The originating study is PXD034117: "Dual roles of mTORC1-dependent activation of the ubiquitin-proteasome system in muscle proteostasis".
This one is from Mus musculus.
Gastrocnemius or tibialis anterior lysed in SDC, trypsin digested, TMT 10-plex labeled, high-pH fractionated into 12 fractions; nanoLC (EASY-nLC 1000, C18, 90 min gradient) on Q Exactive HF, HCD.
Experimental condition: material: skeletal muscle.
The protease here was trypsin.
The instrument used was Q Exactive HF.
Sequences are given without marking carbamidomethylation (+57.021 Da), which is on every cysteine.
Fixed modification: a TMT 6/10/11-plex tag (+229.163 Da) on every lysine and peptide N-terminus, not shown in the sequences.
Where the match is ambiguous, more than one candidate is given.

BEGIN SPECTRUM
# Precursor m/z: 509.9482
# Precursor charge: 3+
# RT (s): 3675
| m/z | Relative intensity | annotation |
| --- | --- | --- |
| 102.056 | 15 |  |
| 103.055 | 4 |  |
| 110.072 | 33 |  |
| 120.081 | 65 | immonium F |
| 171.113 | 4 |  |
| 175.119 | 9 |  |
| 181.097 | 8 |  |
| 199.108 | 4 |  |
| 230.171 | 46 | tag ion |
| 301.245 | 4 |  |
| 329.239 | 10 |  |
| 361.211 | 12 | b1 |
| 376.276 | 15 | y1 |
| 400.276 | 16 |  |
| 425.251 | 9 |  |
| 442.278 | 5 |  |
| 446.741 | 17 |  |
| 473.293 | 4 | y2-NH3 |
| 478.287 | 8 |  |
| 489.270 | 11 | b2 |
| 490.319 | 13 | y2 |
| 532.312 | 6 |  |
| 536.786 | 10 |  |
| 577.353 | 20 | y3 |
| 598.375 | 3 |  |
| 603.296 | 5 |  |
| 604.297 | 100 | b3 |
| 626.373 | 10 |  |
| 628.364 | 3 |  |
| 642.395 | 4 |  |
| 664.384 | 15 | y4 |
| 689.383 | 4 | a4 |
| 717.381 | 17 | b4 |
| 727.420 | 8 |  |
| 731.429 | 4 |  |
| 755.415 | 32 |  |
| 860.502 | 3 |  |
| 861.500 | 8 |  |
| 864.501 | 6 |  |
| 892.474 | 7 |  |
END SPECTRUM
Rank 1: MQDLFSSNK - firm
Modifications: only the fixed ones; Mass error: +3.9 ppm; Cleavages seen: 8 of 8; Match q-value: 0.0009; Measured neutral mass: 1526.823 Da; Residues the ladder does not order: none